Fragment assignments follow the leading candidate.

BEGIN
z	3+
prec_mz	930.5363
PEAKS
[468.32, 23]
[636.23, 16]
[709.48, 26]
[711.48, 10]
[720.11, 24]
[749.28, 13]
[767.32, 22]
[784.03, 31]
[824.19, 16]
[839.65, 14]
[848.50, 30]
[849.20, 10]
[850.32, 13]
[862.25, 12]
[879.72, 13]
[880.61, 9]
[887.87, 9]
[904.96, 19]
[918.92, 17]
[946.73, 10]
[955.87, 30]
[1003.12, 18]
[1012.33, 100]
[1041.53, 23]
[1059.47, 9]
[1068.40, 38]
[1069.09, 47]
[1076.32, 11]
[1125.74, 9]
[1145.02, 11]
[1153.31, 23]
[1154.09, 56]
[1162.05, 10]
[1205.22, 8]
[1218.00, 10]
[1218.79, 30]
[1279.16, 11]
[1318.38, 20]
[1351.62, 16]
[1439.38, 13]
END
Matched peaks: 468.32 [y4], 636.23 [b7-H2O], 709.48 [y6], 720.11 [y13^2+], 749.28 [b8-H2O], 767.32 [b8], 784.03 [y14^2+], 824.19 [y7], 848.50 [y15^2+], 850.32 [y23^3+], 904.96 [y16^2+], 955.87 [y17^2+], 1003.12 [y18-H2O^2+], 1012.33 [y18^2+], 1041.53 [b20^2+], 1069.09 [y19^2+], 1154.09 [y21^2+], 1162.05 [b22^2+], 1218.00 [y22^2+], 1279.16 [b24^2+], 1318.38 [y24^2+], 1351.62 [b13]
Candidate: GPSLEGLILTLEKPGSFLLDLKPHSK [almost certain, 99%]
Mods: none | Theoretical neutral mass: 2788.5739 Da | Precursor mass error: +4.7 ppm | Explained intensity: 69% | Backbone bonds with an ion: 15 of 25 | Source protein: Outer envelope pore protein 24, chloroplastic (OEP24, Q75IQ4) | Protein positions: 43-68 | Residues whose order the peaks leave open: G1-P2, G6-L7, P14-L19, L21-K22, P23-H24, S25-K26

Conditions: The sample analysed here came from Oryza sativa. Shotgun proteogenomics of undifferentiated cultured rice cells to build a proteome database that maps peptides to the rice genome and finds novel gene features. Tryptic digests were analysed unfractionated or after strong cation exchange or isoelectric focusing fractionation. The sample: material: undifferentiated cultured cells; extract: tryptic digest; fraction: IEF fraction 5. The digest was prepared with trypsin. The mass spectrometer used for acquisition was LTQ Orbitrap. MS2 resolution: low (0.5 m/z tolerance).